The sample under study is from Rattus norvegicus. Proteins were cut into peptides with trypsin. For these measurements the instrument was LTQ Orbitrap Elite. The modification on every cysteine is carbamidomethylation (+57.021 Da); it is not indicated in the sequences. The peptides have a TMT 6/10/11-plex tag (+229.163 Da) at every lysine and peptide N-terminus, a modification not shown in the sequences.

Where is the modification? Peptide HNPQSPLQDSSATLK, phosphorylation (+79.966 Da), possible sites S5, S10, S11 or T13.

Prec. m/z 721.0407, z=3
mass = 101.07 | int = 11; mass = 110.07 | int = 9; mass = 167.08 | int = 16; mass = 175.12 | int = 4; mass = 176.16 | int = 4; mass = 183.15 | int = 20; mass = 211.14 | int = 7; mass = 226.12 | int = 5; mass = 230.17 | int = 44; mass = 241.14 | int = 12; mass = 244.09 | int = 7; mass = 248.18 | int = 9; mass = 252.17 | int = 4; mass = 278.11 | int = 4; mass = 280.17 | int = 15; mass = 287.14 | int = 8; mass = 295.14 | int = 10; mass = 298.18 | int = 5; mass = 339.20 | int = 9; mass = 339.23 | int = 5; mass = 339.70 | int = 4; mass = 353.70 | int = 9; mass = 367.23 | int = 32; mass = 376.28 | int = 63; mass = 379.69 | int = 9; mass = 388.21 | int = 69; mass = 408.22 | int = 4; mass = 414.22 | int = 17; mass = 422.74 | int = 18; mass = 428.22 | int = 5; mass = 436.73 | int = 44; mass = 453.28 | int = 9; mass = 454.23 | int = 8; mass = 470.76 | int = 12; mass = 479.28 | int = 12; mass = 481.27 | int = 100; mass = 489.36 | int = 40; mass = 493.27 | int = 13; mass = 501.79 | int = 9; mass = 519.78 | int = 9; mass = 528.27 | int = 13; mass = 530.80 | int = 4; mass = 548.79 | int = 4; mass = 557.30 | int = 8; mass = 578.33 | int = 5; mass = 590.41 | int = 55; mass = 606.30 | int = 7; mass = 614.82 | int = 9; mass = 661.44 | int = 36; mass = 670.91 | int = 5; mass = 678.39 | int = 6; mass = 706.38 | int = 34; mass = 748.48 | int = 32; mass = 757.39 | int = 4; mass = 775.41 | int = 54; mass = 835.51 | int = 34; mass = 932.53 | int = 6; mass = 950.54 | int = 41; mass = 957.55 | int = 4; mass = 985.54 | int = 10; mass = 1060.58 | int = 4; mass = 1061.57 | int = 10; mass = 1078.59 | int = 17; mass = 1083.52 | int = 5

It is S5, and not S10, that fits y6 at 835.51, y7 at 950.54 and y8 at 1078.59. y5 at 748.48, y6 at 835.51 and y7 at 950.54: consistent with S5, not with S11. Checked against y3 at 590.41, y4 at 661.44 and y7 at 950.54: S5 fits, no fit for T13. S5 is the modified position, so the peptide reads HNPQS[Phospho]PLQDSSATLK.

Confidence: 99%
Matched peaks:
* 101.07 = imm Q
* 110.07 = imm H
* 183.15 = int(PL-CO)
* 211.14 = int(PL)
* 226.12 = int(PQ)
* 230.17 = tag ion
* 241.14 = b2^2+
* 244.09 = int(QD)
* 339.20 = int(PLQ)
* 339.23 = a1
* 353.70 = b4^2+
* 367.23 = b1
* 376.28 = y1
* 388.21 = b5-H3PO4^2+
* 436.73 = b6-H3PO4^2+
* 453.28 = a2
* 454.23 = int(PLQD)
* 481.27 = b2
* 489.36 = y2
* 493.27 = b7-H3PO4^2+
* 530.80 = y8-H2O^2+
* 557.30 = b8-H3PO4^2+
* 578.33 = b3
* 590.41 = y3
* 614.82 = b9-H3PO4^2+
* 661.44 = y4
* 678.39 = a4
* 706.38 = b4
* 748.48 = y5
* 775.41 = b5-H3PO4
* 835.51 = y6
* 932.53 = y7-H2O
* 950.54 = y7
* 985.54 = b7-H3PO4
* 1060.58 = y8-H2O
* 1061.57 = y8-NH3
* 1078.59 = y8
* 1083.52 = b7